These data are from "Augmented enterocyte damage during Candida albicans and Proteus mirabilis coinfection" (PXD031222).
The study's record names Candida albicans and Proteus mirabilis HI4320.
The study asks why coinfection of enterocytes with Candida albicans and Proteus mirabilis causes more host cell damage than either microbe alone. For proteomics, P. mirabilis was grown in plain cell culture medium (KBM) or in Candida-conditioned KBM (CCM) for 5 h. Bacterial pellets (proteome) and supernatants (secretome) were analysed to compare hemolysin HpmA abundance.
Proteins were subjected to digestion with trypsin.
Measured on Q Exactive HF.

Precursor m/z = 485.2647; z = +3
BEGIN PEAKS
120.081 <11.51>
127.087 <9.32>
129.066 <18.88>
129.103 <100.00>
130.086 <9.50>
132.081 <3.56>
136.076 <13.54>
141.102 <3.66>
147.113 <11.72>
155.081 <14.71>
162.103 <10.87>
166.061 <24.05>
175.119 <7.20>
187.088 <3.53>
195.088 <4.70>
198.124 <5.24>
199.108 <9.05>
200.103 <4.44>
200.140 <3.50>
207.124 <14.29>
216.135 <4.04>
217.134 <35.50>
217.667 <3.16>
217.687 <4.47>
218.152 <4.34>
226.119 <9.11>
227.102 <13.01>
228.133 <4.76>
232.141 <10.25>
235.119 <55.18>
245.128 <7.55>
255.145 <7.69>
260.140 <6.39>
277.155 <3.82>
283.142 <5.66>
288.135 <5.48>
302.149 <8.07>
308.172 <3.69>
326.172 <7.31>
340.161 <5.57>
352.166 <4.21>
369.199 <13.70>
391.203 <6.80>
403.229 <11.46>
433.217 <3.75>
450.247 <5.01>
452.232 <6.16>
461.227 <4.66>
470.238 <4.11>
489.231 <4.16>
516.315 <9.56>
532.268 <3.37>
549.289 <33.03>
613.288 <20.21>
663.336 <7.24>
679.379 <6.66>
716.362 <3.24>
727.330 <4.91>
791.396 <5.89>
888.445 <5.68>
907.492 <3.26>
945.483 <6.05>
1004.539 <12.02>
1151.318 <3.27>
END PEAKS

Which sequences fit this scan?
SKPHPEVYLNAAK
Confidence: 0.99
Also possible: -

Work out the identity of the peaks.
mz,ion
147.113,y1 +K
218.152,y2 +A
403.229,y4 +NA
516.315,y5 +L
679.379,y6 +Y
907.492,y8 +EV
1004.539,y9 +P
216.135,b2 +SK
450.247,b4 +PH
129.103,y1-H2O
130.086,y1-NH3
200.140,y2-H2O
198.124,b2-H2O
199.108,b2-NH3
433.217,b4-NH3
461.227,b8-NH3++
136.076,Imm-Y